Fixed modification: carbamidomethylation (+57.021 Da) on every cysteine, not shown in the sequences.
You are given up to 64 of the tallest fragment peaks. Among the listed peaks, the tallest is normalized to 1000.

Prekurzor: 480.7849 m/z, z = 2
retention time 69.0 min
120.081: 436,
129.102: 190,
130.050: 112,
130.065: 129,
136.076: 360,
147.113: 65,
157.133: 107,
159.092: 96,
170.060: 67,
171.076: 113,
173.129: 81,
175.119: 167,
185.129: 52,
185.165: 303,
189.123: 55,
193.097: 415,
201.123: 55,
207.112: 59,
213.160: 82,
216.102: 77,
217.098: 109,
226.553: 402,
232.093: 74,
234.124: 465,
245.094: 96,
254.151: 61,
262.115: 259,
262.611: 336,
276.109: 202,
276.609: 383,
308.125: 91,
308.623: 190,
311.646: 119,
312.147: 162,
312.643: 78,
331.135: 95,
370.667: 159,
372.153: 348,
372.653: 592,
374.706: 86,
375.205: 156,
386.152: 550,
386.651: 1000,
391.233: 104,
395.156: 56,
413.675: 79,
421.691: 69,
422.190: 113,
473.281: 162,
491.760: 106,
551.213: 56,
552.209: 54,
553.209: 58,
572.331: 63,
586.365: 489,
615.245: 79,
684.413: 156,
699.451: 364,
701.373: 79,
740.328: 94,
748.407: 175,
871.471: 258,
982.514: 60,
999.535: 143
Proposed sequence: NFILALNR, 95%
Modifications: none | Calculated mass: 959.5553 Da | Matched intensity: 22% | Species: Fervidobacterium pennivorans | Precursor neutral mass: 959.555 Da | Cleavage: one end was not made by the enzyme | Order not fixed by the main ion series: N1-F2, A5-N7
Interpreted peaks: 586.365 -> y5; 234.124 -> a2; 120.081 -> Imm-F; 699.451 -> y6; 262.115 -> b2; 175.119 -> y1; 473.281 -> y4; 375.205 -> b3; 245.094 -> b2-NH3

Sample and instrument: The sample material stems from Fervidobacterium pennivorans DSM 9078. Sample details: strain: DSM 9078; genome: CP003260. The proteins were cleaved with trypsin. Instrument for these spectra: Orbitrap Exploris 480.